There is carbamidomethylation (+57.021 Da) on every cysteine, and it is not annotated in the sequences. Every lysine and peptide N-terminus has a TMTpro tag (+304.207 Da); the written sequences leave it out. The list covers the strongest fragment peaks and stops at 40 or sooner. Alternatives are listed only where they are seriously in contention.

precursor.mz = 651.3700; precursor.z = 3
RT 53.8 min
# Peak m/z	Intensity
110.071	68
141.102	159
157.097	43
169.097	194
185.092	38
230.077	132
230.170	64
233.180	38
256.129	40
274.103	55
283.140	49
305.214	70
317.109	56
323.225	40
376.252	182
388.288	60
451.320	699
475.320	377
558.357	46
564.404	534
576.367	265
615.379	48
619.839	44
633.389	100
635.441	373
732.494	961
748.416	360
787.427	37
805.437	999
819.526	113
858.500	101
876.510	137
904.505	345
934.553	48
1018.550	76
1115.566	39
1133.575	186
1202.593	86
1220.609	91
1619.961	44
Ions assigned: y1 +K 451.32; y2 +L 564.40; y3 +A 635.44; y4 +P 732.49; y5 +S 819.53; y6 +D 934.55; b1 +A 376.25; b2 +V 475.32; b3 +T 576.37; b4 +G 633.39; b5 +D 748.42; b6 +G 805.44; b7 +V 904.51; b8 +N 1018.55; b9 +D 1133.58; b10 +S 1220.61; b3-H2O 558.36; b4-H2O 615.38; b6-H2O 787.43; b9-H2O 1115.57; b10-H2O 1202.59; a7 876.51; PA-CO internal 141.10; GV internal 157.10; PA internal 169.10; SP internal 185.09; ND internal 230.08; SPA internal 256.13; TGD internal 274.10; NDS internal 317.11; tag ion 305.21
Suggested sequence: AVTGDGVNDSPALK
Reliability: 99%
Modifications: only the fixed ones; Chemical formula: C72[13C]14H144N18[15N]4O28; Mass error: +0.5 ppm; Explained intensity: 93%; Order not shown by the fragments: none

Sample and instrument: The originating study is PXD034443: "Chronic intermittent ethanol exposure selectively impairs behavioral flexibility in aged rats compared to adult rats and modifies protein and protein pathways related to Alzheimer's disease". Organism: Rattus norvegicus. The sample: material: hippocampus; time: young adult (8 weeks old at start); tmt mix: ethanol gavage and water gavage rats; fraction: 22. The protease here was trypsin. Instrument used: Q Exactive HF.